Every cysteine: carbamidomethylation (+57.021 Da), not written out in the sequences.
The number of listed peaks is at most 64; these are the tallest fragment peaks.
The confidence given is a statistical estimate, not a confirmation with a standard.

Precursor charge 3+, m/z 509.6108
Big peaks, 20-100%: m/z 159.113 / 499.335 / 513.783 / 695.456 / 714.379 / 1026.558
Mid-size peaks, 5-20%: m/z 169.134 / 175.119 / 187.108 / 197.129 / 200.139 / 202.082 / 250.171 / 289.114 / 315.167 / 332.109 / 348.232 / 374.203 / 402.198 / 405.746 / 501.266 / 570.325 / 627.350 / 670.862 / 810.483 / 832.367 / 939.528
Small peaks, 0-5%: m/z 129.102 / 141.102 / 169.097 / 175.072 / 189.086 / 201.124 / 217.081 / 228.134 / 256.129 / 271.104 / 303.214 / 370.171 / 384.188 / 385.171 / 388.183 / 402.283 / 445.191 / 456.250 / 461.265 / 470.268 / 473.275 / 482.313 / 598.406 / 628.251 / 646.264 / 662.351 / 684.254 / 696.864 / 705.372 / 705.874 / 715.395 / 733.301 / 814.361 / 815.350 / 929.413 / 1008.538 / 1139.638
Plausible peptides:
1) VSSNISEDPVPVKR, confident
Chemical formula: C65H111N19O23
Mass error: +0.4 ppm
Bond coverage: 13 of 13
Neutral mass: 1525.811 Da
Annotated peaks: 159.113 a2, 169.097 b2-H2O, 169.134 int. PV-CO, 175.072 int. SS, 175.119 y1, 187.108 b2, 189.086 int. SE-CO, 197.129 int. PV, 200.139 int. NI-CO, 201.124 int. IS, 202.082 int. SN, 217.081 int. SE, 228.134 int. NI, 250.171 y4++, 256.129 b3-H2O, 271.104 int. SSN-H2O, 289.114 int. SSN, 303.214 y2, 315.167 int. SNI, 332.109 int. SED, 348.232 y6++, 370.171 b4-H2O, 388.183 b4, 402.198 int. SSNI, 402.283 y3, 405.746 y7++, 445.191 int. ISED, 461.265 y8-H2O++, 470.268 y8++, 473.275 a5, 482.313 y4-NH3, 499.335 y4, 501.266 b5, 513.783 y9++, 570.325 y10++, 598.406 y5, 627.350 y11++, 662.351 y12-NH3++, 670.862 y12++, 695.456 y6, 705.372 y13-H2O++, 705.874 y13-H2O++ iso1, 714.379 y13++, 810.483 y7, 814.361 b8-H2O, 815.350 b8-NH3, 832.367 b8, 929.413 b9, 939.528 y8, 1026.558 y9, 1139.638 y10

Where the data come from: Experimental condition: run type: standard. These are HCD spectra. No biological sample was used; the peptides were synthesised.